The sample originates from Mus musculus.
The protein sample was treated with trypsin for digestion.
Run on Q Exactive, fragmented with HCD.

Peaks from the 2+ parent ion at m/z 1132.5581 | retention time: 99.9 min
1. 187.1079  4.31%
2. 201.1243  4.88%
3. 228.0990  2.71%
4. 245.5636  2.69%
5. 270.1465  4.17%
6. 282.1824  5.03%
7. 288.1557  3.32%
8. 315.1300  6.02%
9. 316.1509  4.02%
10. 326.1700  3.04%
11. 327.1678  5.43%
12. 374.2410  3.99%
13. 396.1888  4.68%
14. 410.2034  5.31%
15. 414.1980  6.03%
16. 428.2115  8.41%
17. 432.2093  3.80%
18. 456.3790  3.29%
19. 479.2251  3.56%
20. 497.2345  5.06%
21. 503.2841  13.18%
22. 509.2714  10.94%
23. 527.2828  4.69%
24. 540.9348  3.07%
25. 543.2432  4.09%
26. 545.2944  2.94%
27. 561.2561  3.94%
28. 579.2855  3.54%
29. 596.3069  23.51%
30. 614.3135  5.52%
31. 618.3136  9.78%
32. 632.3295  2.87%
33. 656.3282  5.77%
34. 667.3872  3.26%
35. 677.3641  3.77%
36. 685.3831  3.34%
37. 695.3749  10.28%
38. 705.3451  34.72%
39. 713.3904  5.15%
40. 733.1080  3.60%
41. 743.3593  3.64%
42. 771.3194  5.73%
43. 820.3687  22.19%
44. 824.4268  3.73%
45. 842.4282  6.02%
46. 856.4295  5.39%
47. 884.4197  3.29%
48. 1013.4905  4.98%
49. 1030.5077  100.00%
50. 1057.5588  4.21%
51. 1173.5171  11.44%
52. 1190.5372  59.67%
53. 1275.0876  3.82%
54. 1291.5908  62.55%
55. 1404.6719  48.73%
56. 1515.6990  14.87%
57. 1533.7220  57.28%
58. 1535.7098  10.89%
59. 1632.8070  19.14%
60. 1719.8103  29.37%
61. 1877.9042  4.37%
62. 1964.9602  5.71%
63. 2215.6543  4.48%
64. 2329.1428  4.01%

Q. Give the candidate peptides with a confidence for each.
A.
- VSISGTSVELTC[Carbamidomethyl]PLDSDENLK | 99%

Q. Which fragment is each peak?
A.
1030.5077,y9
1291.5908,y11
1190.5372,y10
1533.7220,y13
1404.6719,y12
705.3451,y6
1719.8103,y15
820.3687,y7
1632.8070,y14
1515.6990,y13-H2O
503.2841,y4
1173.5171,y10-NH3
618.3136,y5
842.4282,b9-H2O
614.3135,b7-H2O
713.3904,b8-H2O
282.1824,b3-H2O
1013.4905,y9-NH3
201.1243,int. SI
527.2828,b6-H2O
1877.9042,y17
187.1079,b2
270.1465,int. SIS-H2O
316.1509,int. SVE
374.2410,y3
288.1557,int. SIS
326.1700,int. PLD
545.2944,b6
632.3295,b7